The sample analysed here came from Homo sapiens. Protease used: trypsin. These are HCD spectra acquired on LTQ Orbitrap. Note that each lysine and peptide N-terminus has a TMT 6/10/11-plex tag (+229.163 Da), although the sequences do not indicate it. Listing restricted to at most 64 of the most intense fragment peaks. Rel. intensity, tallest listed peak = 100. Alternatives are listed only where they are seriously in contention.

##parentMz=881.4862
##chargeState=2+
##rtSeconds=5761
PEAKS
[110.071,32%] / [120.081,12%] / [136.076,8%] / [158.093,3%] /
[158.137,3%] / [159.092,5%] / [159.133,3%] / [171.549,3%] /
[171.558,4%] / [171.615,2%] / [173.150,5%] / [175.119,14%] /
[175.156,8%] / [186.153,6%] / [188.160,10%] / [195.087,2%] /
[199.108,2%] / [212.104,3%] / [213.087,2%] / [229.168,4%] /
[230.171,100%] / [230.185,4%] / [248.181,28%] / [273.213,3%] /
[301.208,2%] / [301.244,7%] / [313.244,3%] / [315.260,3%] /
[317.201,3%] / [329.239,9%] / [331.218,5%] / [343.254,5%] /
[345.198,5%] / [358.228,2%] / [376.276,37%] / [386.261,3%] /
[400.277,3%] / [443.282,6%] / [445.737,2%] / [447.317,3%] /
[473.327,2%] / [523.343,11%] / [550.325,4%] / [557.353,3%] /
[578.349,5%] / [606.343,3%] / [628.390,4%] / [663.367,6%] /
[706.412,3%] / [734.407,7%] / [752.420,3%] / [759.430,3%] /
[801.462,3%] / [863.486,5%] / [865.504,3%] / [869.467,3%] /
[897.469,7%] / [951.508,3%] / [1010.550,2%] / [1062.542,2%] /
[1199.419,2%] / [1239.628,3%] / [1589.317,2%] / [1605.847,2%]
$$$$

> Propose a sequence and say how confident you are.
VNYGAYINDFK
Reliability: 0.99

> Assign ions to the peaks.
{"y1": 376.28, "y2": 523.34, "y4": 752.42, "y5": 865.50, "b1": 329.24, "b2": 443.28, "b3": 606.34, "b4": 663.37, "b5": 734.41, "b6": 897.47, "b7": 1010.55, "b9": 1239.63, "a1": 301.24, "a3": 578.35, "a5": 706.41, "F immonium": 120.08, "Y immonium": 136.08, "whole tag": 230.17}

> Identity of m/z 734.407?
m/z 734.407 represents b5, namely the first 5 residues (VNYGA), charge 1+.

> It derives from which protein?
Beta-galactosidase (GLB1, P16278), residues 483 to 493.

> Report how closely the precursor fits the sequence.
Theoretical m/z = 881.4824, thus error = +4.3 ppm.